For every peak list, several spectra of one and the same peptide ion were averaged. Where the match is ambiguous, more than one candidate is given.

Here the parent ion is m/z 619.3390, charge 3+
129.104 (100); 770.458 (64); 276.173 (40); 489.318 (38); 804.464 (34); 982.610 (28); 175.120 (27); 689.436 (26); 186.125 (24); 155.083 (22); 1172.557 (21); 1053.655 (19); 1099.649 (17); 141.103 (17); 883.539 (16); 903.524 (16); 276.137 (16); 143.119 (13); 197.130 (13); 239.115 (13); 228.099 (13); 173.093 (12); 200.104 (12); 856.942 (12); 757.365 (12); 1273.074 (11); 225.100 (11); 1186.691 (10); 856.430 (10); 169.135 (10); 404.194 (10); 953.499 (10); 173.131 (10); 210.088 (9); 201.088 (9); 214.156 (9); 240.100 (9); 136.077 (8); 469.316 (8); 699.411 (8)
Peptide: (cam)-VFQTHSPVVDSISVKR
Confidence in the match: medium
Alternative assignments: VFQTH(cam)SPVVDSISVKR (very low)
From protein: Large ribosomal subunit protein bL19 (rplS, P0A7K6)
Protein positions: 73-88
Species: Escherichia coli
Assigned peaks for the leading candidate: 175.120 y1+; 489.318 y4+; 689.436 y6+; 804.464 y7+; 903.524 y8+; 1099.649 y10+; 1186.691 y11+; 757.365 b6+; 953.499 b8+; 129.104 a1+; 276.173 a2+; 169.135 int(PV-CO); 197.130 int(PV); 225.100 int(HS); 239.115 int(TH); 276.137 int(FQ)

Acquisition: The sample was prepared from Escherichia coli. Fragmentation by HCD.